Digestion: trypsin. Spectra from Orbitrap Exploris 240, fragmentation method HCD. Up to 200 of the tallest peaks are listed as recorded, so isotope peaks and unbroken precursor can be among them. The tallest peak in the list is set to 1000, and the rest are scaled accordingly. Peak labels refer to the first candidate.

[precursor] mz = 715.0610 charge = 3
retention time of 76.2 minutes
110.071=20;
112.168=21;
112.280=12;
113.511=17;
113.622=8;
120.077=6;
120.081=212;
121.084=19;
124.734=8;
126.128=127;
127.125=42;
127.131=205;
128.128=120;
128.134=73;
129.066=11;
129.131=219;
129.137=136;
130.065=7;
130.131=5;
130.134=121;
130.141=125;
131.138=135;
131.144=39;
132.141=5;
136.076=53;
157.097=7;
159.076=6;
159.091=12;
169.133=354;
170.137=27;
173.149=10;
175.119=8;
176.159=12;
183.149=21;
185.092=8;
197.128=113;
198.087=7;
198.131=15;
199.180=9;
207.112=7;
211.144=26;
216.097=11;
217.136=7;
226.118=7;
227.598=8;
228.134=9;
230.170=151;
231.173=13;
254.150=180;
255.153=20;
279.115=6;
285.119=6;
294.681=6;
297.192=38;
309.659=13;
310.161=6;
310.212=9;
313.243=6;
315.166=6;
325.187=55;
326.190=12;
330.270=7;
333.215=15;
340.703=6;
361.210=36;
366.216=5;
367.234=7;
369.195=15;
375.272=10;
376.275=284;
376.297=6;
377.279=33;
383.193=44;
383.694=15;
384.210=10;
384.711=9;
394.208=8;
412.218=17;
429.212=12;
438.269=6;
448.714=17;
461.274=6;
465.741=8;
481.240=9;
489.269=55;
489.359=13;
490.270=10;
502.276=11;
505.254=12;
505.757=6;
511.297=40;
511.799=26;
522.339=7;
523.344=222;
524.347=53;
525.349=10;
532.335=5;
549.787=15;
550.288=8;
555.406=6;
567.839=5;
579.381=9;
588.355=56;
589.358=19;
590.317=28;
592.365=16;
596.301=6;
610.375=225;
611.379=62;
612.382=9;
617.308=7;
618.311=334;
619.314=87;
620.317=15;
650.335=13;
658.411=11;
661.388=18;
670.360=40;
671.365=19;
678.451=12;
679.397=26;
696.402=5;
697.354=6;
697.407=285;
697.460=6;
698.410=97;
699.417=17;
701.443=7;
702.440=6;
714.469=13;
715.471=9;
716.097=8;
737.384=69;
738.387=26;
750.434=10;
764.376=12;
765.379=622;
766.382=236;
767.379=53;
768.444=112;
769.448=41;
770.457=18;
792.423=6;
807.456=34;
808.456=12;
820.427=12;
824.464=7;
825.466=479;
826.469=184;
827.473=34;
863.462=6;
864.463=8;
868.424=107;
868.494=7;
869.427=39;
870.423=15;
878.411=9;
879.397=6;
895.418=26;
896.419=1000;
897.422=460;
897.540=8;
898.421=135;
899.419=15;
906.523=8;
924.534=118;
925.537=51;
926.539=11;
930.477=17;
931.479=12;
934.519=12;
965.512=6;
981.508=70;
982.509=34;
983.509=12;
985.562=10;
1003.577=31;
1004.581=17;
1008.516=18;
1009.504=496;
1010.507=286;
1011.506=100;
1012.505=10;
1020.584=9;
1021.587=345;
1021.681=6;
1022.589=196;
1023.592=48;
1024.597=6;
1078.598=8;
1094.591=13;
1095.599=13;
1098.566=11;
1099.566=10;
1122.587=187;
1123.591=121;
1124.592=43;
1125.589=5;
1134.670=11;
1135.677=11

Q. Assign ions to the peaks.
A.
376.28,y1
523.34,y2
610.38,y3
697.41,y4
768.44,y5
825.47,y6
924.53,y7
1021.59,y8
511.30,y8++
1134.67,y9
567.84,y9++
361.21,b1
489.27,b2
618.31,b3
765.38,b4
896.42,b5
1009.50,b6
1122.59,b7
592.37,y3-H2O
679.40,y4-H2O
750.43,y5-H2O
807.46,y6-H2O
906.52,y7-H2O
1003.58,y8-H2O
878.41,b5-H2O
879.40,b5-NH3
333.22,a1
461.27,a2
590.32,a3
737.38,a4
868.42,a5
981.51,a6
1094.59,a7
129.07,int. GA
157.10,int. VG
159.08,int. AS
169.13,int. PV-CO
183.15,int. LP-CO
197.13,int. PV
198.09,int. GAS-H2O
211.14,int. LP
216.10,int. GAS
228.13,int. VGA
254.15,int. PVG
279.12,int. FM
310.21,int. LPV
315.17,int. VGAS
325.19,int. PVGA
367.23,int. LPVG
412.22,int. PVGAS
120.08,imm(F)
230.17,whole tag
126.13,reporter
127.13,reporter
127.13,reporter
128.13,reporter
128.13,reporter
129.13,reporter
129.14,reporter
130.13,reporter
130.13,reporter
130.14,reporter
131.14,reporter
131.14,reporter
121.08,imm(F) iso1
132.14,reporter iso1
170.14,int. PV-CO iso1
198.13,int. PV iso1
231.17,whole tag iso1
255.15,int. PVG iso1
326.19,int. PVGA iso1
377.28,y1 iso1
490.27,b2 iso1
511.80,y8++ iso1
524.35,y2 iso1
525.35,y2 iso2
611.38,y3 iso1
612.38,y3 iso2
619.31,b3 iso1
620.32,b3 iso2
698.41,y4 iso1
699.42,y4 iso2
738.39,a4 iso1
766.38,b4 iso1
767.38,b4 iso2
769.45,y5 iso1
770.46,y5 iso2
808.46,y6-H2O iso1
826.47,y6 iso1
827.47,y6 iso2
869.43,a5 iso1
870.42,a5 iso2
897.42,b5 iso1
898.42,b5 iso2
899.42,b5 iso3
925.54,y7 iso1
926.54,y7 iso2
982.51,a6 iso1
983.51,a6 iso2
1004.58,y8-H2O iso1
1010.51,b6 iso1
1011.51,b6 iso2
1012.51,b6 iso3
1022.59,y8 iso1
1023.59,y8 iso2
1024.60,y8 iso3
1095.60,a7 iso1
1123.59,b7 iso1
1124.59,b7 iso2
1125.59,b7 iso3
1135.68,y9 iso1

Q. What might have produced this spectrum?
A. (+229.16)-MQEFMILPVGASSFK(+229.16)
How sure: almost certain, 99%
Next best: none found